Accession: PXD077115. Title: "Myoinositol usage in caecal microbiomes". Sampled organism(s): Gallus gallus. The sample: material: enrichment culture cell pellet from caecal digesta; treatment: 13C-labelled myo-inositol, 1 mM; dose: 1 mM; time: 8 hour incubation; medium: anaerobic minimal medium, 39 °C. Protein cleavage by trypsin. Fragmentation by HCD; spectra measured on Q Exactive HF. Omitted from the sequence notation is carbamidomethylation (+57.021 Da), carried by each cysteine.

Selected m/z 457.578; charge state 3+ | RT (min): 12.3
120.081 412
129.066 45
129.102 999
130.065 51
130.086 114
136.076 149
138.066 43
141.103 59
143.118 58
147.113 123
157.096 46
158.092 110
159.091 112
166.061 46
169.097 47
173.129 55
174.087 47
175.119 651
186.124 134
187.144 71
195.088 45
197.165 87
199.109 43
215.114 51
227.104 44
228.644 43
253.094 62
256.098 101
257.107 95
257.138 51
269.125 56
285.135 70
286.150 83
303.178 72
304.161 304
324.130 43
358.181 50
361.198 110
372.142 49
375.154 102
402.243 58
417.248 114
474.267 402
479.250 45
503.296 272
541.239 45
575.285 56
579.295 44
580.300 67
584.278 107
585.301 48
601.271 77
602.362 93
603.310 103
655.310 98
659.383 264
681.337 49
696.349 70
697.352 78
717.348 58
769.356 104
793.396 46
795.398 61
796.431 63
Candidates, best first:
1. KLM[+15.9949]ADHGVTVQR (confidence 0.99)
Elemental formula: C57H99N19O18S; Calculated monoisotopic mass: 1369.7136 Da; Share of listed intensity explained: 23%; Cleavages seen: 7 of 11; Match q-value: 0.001; Taxon: Gallus gallus; Observed mass: 1369.712 Da; Stretches of unproven order: K1-D5
Identified fragments: y1-NH3 (158.09); y1 (175.12); y2-NH3 (286.15); y2 (303.18); int(ADH) (324.13); y3 (402.24); y4 (503.30); b5 (575.29); y5 (602.36); y6 (659.38)
Likely also present: NSRPEANEGLER [z=3] - y2 (304.16); b3 (358.18); y3 (417.25); y4 (474.27); b5 (584.28); y5 (603.31); y6 (717.35); b7 (769.36)